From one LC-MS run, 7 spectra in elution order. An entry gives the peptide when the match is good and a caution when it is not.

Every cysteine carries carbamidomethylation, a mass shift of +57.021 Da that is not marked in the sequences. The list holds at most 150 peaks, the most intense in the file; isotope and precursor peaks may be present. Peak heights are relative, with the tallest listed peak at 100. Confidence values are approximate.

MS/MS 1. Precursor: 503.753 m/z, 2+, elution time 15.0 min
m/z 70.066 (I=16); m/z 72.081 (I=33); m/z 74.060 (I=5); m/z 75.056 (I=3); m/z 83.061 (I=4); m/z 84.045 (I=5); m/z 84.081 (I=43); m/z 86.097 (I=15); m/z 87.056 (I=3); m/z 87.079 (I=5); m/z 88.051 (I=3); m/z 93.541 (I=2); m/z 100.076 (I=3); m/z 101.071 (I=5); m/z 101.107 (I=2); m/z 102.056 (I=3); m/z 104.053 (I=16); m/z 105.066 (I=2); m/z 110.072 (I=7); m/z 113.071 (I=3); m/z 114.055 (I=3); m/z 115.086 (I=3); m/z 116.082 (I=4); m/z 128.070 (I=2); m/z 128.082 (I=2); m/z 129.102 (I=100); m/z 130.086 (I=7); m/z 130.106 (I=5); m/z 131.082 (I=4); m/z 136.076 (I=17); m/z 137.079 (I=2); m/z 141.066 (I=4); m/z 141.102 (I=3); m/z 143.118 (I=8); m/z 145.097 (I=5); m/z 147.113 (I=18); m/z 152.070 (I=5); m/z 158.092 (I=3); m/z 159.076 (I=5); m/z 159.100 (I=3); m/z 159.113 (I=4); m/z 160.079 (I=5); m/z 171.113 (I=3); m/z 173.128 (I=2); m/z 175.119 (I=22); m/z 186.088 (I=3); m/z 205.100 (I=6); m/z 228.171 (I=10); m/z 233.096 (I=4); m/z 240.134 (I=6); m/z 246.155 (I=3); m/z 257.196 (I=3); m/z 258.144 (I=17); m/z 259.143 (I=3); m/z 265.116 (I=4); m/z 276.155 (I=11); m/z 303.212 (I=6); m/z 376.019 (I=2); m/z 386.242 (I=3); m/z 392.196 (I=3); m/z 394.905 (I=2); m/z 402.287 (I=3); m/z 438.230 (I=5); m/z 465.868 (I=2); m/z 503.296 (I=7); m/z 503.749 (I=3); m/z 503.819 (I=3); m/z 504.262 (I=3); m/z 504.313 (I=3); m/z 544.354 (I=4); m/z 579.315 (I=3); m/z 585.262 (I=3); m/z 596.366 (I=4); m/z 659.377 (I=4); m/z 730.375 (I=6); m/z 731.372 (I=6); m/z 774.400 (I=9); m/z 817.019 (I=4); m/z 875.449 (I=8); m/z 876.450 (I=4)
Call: MTDDQLKR
Estimated probability: 0.85
Could also be: none found
Modifications: none
Cleavages seen: 6 of 7
Species: Pseudoramibacter alactolyticus
Measured neutral mass: 1005.491 Da
Assignments: imm. T 74.060, imm. Q-NH3 84.045, imm. K-NH3 84.081, imm. L/I 86.097, imm. Q 101.071, imm. K 101.107, imm. M 104.053, y1-NH3 158.092, y1 175.119, a2 205.100, b2 233.096, y2 303.212, y7^2 438.230, precursor^2 503.749, y4 544.354, y5 659.377, y6 774.400, y7 875.449, y7 M+1 876.450

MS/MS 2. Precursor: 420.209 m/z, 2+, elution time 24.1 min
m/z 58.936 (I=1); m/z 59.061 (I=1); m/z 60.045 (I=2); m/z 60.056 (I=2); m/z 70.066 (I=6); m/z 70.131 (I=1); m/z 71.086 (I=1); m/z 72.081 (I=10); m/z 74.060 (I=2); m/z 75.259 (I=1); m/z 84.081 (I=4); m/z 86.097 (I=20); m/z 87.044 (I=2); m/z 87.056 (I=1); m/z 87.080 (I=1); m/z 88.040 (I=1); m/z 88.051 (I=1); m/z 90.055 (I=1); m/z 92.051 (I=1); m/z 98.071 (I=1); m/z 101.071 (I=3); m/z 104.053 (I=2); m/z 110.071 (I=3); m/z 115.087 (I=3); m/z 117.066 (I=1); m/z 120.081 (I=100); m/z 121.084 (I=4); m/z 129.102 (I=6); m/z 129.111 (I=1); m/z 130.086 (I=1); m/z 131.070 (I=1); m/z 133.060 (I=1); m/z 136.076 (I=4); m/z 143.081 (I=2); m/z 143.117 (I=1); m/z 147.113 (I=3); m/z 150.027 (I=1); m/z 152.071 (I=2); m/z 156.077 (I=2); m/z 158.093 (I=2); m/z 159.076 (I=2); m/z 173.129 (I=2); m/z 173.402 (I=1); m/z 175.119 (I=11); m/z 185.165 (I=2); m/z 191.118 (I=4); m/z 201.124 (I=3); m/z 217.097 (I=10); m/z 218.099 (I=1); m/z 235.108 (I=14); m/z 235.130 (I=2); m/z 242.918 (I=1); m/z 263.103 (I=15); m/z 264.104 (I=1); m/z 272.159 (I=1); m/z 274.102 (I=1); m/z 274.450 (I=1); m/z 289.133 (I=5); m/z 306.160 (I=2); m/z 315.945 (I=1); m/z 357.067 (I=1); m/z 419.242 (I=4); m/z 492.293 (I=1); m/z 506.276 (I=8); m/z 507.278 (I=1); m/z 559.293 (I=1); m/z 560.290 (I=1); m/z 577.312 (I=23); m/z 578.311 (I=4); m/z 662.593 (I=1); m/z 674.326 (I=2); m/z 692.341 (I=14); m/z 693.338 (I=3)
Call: FDASLMR
Estimated probability: 0.85
Could also be: none found
Modifications: none
Cleavages seen: 5 of 6
Species: Pseudoramibacter alactolyticus
Measured neutral mass: 838.403 Da
Assignments: imm. S 60.045, imm. L/I 86.097, imm. D 88.040, imm. M 104.053, imm. F 120.081, imm. F M+1 121.084, y1-NH3 158.093, int AS 159.076, int SL-CO 173.129, y1 175.119, int SL 201.124, a2 235.108, b2 263.103, b2 M+1 264.104, int ASL 272.159, int DAS 274.102, y2-NH3 289.133, y2 306.160, y4 506.276, y4 M+1 507.278, y5 577.312, y5 M+1 578.311, y6-H2O 674.326, y6 692.341

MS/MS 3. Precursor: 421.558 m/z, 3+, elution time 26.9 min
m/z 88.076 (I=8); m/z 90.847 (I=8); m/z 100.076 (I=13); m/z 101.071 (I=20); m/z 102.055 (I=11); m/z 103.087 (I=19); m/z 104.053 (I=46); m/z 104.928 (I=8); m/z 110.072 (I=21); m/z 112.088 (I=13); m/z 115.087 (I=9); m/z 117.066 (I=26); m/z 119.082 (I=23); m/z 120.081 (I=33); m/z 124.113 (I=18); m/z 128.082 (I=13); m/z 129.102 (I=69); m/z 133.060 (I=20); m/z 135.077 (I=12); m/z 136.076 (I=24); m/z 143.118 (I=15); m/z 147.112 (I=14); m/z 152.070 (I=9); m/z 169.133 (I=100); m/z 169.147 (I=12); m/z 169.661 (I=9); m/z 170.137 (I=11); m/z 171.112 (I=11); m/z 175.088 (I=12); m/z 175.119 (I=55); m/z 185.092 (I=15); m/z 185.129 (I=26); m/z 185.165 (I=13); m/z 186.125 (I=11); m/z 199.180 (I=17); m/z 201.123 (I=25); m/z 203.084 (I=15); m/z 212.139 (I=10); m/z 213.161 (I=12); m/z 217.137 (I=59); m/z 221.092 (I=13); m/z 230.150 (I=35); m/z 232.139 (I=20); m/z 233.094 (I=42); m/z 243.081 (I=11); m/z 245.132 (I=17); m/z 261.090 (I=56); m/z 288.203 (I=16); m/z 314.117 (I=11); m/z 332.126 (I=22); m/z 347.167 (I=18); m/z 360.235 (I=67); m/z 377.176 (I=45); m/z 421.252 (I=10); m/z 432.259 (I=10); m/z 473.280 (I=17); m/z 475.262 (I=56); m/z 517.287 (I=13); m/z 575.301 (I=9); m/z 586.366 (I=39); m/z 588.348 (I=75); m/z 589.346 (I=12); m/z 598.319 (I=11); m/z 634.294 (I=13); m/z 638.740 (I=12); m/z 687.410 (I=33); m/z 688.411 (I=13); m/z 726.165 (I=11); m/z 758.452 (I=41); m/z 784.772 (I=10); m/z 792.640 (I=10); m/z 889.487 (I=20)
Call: LMEMAVIDGRK
Estimated probability: 0.99
Could also be: none found
Modifications: none
Cleavages seen: 8 of 10
Species: Pseudoramibacter alactolyticus
Measured neutral mass: 1261.652 Da
Assignments: imm. E 102.055, imm. M 104.053, imm. R-NH3 112.088, y1-H2O 129.102, y1 147.112, a2 217.137, b2 245.132, int EMA-H2O 314.117, int EMA 332.126, y3 360.235, y4 475.262, y5 588.348, y5 M+1 589.346, y6 687.410, y6 M+1 688.411, y7 758.452, y8 889.487

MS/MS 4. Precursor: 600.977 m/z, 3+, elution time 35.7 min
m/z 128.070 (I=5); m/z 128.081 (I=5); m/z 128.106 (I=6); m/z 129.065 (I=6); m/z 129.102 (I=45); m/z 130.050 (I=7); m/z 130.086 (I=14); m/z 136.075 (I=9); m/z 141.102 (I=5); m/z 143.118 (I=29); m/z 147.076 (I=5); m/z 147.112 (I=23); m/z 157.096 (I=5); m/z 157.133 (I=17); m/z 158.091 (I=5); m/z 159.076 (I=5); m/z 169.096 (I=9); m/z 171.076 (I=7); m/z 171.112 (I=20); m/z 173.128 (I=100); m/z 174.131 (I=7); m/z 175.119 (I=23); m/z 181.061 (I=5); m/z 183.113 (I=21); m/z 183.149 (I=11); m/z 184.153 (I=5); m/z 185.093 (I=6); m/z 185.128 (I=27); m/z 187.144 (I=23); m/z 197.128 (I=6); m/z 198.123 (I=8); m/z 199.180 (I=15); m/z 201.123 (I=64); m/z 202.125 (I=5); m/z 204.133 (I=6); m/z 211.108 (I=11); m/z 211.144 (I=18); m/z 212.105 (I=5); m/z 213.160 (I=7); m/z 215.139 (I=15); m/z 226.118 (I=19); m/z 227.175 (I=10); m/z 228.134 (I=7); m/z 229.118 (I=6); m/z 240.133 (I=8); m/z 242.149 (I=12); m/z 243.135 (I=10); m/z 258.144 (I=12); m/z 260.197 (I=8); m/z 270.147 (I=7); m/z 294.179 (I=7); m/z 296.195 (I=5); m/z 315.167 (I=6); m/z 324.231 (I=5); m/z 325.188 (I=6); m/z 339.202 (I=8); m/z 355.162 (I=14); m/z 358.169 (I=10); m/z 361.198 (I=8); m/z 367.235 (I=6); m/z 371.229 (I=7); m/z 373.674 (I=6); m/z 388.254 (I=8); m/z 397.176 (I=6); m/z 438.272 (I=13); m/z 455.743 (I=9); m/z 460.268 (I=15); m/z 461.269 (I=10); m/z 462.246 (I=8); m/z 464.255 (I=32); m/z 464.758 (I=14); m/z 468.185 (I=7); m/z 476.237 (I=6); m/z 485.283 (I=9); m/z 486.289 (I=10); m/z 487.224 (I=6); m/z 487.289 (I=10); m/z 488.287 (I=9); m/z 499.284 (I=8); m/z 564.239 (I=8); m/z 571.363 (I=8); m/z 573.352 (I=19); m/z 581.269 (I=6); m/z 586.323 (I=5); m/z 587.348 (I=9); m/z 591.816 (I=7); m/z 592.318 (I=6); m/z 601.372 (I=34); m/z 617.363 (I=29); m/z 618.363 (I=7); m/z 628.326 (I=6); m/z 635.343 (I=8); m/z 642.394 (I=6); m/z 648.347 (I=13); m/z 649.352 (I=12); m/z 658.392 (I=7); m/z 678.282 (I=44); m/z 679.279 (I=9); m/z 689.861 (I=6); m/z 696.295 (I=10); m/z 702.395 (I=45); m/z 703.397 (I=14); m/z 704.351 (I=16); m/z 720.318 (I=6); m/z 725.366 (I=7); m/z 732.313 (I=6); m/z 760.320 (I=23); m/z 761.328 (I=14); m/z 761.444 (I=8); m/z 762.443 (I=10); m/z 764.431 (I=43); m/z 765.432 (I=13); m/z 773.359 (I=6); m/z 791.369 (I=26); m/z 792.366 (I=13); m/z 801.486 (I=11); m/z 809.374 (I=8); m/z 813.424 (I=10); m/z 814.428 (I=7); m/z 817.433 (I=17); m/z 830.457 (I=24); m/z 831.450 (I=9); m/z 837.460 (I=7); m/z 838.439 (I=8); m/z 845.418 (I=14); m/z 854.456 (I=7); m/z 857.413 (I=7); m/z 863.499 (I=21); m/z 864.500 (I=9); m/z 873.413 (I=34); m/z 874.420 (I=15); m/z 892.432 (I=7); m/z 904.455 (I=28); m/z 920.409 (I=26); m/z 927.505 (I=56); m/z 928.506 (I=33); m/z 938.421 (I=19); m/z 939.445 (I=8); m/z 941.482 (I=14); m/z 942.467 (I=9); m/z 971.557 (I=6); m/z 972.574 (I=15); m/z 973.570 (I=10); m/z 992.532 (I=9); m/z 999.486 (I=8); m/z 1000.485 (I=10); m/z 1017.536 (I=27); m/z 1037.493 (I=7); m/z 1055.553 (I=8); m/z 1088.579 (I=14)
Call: EVTDHNIEVFTQQLK
Estimated probability: 0.99
Could also be: none found
Modifications: none
Cleavages seen: 9 of 14
Species: Pseudoramibacter alactolyticus
Measured neutral mass: 1799.909 Da
Assignments: y1-H2O 129.102, y1-NH3 130.086, y1 147.112, a2 201.123, a2 M+1 202.125, b2-H2O 211.108, b2 229.118, y2 260.197, y3-NH3 371.229, y3 388.254, int TDHN 468.185, y4-NH3 499.284, b5-H2O 564.239, y5 617.363, y5 M+1 618.363, b6-H2O 678.282, b6-H2O M+1 679.279, b6 696.295, y6 764.431, y6 M+1 765.432, b7-H2O 791.369, b7-H2O M+1 792.366, b7 809.374, y7 863.499, y7 M+1 864.500, b8-H2O 920.409, b8 938.421, y8 992.532, b9 1037.493

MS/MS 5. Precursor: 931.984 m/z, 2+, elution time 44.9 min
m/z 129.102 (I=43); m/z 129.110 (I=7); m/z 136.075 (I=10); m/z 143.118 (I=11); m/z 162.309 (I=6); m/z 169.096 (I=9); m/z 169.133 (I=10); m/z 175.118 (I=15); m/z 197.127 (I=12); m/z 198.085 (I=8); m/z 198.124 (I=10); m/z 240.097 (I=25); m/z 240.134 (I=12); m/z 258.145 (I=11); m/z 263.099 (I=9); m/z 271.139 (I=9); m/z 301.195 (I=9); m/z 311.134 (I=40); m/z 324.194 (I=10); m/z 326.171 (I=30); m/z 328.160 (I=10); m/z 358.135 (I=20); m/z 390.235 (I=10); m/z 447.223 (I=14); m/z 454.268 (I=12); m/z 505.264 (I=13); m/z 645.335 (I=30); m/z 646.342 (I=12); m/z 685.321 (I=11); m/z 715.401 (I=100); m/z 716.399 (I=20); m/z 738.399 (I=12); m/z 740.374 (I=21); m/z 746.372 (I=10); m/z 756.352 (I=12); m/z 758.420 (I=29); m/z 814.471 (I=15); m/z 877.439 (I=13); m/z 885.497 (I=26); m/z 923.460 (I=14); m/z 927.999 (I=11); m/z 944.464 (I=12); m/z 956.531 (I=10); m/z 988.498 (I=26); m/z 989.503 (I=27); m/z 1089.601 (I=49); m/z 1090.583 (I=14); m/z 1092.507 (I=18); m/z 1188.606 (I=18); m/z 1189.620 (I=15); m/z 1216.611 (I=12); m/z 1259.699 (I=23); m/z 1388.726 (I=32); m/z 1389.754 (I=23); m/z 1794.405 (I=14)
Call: SSGSGVEGLGFAVPIDTAAK
Estimated probability: 0.90
Could also be: none found
Modifications: none
Cleavages seen: 8 of 19
Species: Pseudoramibacter alactolyticus
Measured neutral mass: 1861.953 Da
Assignments: y1-H2O 129.102, int PID 326.171, b5-H2O 358.135, y4 390.235, y5 505.264, y7 715.401, y7 M+1 716.399, b9-H2O 756.352, y8 814.471, y9 885.497, precursor-NH3^2 923.460, y11 1089.601, y13 1259.699, y14 1388.726

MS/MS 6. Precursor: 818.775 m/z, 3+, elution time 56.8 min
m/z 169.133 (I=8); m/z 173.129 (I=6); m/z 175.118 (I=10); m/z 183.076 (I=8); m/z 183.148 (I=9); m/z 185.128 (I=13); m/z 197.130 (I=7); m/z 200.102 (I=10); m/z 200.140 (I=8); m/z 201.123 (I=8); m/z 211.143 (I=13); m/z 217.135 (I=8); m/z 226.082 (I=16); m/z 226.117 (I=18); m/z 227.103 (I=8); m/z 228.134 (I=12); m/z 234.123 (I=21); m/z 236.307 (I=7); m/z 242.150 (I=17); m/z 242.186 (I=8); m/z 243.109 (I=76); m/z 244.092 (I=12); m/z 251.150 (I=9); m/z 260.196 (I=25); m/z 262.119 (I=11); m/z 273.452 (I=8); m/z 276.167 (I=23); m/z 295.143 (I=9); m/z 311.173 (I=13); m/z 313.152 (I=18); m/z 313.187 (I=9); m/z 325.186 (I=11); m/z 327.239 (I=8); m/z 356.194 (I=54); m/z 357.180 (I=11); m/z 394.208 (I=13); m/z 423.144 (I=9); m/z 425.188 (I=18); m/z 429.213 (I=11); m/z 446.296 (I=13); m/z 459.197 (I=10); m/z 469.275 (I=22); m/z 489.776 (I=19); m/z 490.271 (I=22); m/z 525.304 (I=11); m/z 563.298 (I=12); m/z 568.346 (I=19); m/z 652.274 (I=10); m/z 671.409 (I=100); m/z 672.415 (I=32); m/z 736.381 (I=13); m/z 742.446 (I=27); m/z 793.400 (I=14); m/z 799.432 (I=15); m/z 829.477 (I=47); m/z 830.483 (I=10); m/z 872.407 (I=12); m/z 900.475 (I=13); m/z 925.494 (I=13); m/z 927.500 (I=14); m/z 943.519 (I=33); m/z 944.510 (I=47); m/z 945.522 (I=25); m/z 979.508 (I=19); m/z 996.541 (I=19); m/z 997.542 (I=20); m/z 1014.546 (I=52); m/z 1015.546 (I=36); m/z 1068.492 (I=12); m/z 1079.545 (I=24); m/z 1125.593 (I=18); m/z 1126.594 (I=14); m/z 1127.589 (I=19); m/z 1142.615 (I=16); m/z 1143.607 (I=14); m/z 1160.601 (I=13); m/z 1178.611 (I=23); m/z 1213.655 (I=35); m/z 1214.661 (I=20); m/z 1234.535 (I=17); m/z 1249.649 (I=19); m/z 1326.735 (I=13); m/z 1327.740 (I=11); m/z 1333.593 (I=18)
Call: unassigned
Measured neutral mass: 2453.303 Da

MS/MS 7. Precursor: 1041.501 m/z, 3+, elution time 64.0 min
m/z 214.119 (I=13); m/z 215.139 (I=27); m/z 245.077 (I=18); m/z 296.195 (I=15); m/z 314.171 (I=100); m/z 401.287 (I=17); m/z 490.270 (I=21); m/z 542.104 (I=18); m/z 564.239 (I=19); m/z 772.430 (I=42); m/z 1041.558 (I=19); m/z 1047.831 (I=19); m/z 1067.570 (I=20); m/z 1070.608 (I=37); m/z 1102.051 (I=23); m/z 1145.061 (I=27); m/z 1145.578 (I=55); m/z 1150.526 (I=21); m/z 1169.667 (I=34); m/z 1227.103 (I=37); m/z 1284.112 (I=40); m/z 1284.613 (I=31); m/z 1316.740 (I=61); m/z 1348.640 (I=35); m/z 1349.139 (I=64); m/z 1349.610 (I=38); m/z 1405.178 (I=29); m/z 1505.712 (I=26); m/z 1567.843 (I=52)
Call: IAEIEDYSDYEQVNHFVNAINQEIIR
Estimated probability: 0.90
Could also be: none found
Modifications: none
Cleavages seen: 10 of 25
Species: Pseudoramibacter alactolyticus
Measured neutral mass: 3121.481 Da
Assignments: int VN 214.119, int ED 245.077, b3 314.171, y3 401.287, y6 772.430, y9 1070.608, y19^2 1145.061, y10 1169.667, y21^2 1284.112, y21^2 M+1 1284.613, y11 1316.740, y22^2 1348.640, y22^2 M+1 1349.139, y23^2 1405.178, y13 1567.843

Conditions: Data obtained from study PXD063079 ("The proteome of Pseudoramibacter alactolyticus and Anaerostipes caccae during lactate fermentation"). The study's record names Anaerostipes caccae and Pseudoramibacter alactolyticus. Mid-exponential cell pellets lysed by bead beating in deoxycholate/B-PER, TCA precipitation, reduction/alkylation, trypsin digestion, C18 tip cleanup; label-free nanoLC-MS/MS on Q Exactive, C18, positive mode, Top10 DDA. Recorded for this sample: material: cells; time: mid-exponential phase. Digested with trypsin. Instrument: Q Exactive, HCD.